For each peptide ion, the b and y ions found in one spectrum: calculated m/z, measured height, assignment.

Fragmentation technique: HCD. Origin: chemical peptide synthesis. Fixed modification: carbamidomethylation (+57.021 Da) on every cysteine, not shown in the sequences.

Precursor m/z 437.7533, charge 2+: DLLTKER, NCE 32
175.119 14 y1
229.118 32 b2
267.156 5 y4++
304.162 7 y2
323.698 19 y5++
342.202 2 b3
380.240 8 y6++
432.257 24 y3
533.304 100 y4
646.388 81 y5
759.472 1 y6

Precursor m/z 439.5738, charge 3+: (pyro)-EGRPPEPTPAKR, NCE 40
175.119 33 y1
236.156 17 y4++
260.137 3 b5++
286.679 1 y5++
303.214 7 y2
324.659 3 b6++
325.162 88 b3
374.251 20 y3
422.215 58 b4
471.304 100 y4
519.267 2 b5
572.352 9 y5
648.310 75 b6
669.404 19 y6
846.410 1 b8

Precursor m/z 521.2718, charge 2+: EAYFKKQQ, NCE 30
147.076 71 y1
201.087 56 b2
364.150 42 b3
403.230 53 y3
421.232 94 y6++
456.751 100 y7++
531.325 76 y4
678.393 98 y5
841.457 82 y6
895.467 32 b7

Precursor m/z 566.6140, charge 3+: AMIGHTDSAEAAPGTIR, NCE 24
203.085 3 b2
272.166 47 y5++
307.685 6 y6++
442.700 3 b9++
446.272 6 y4
507.221 32 b10++
542.740 34 b11++
543.325 100 y5
578.259 5 b12++
614.362 13 y6
685.399 14 y7
691.837 2 y14++
726.324 1 b7
748.379 6 y15++
813.356 3 b8
814.442 4 y8
884.393 9 b9
1013.436 16 b10
1084.473 12 b11
1155.510 11 b12

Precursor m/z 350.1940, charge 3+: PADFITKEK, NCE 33
147.113 21 y1
169.097 16 b2
253.153 2 y4++
276.155 27 y2
284.124 100 b3
383.229 2 y6++
404.250 14 y3
431.193 25 b4
440.742 1 y7++
476.261 1 y8++
505.298 41 y4
544.277 2 b5
618.382 12 y5
765.451 4 y6
880.477 2 y7

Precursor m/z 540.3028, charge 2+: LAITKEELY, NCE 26
182.081 62 y1
185.128 66 b2
295.165 10 y2
298.213 10 b3
393.224 3 b7++
399.260 6 b4
448.242 26 y7++
449.766 5 b8++
527.355 2 b5
553.250 1 y4
656.398 3 b6
681.345 17 y5
782.393 71 y6
785.440 38 b7
895.477 100 y7
898.524 52 b8
966.514 36 y8

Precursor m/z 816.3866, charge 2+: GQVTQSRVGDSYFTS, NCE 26
106.050 2 y1
186.087 100 b2
207.098 83 y2
285.156 39 b3
354.166 36 y3
386.203 20 b4
514.262 8 b5
514.760 2 b10++
517.229 5 y4
558.276 14 b11++
601.294 4 b6
604.261 5 y5
639.807 33 b12++
674.312 3 y12++
713.341 48 b13++
723.847 5 y13++
757.395 31 b7
763.865 47 b14++
776.310 5 y7
856.464 34 b8
875.378 9 y8
913.485 13 b9
1028.512 28 b10
1031.479 11 y9
1115.544 30 b11
1118.511 30 y10
1246.570 18 y11
1278.607 76 b12
1347.618 43 y12
1425.676 39 b13
1446.686 12 y13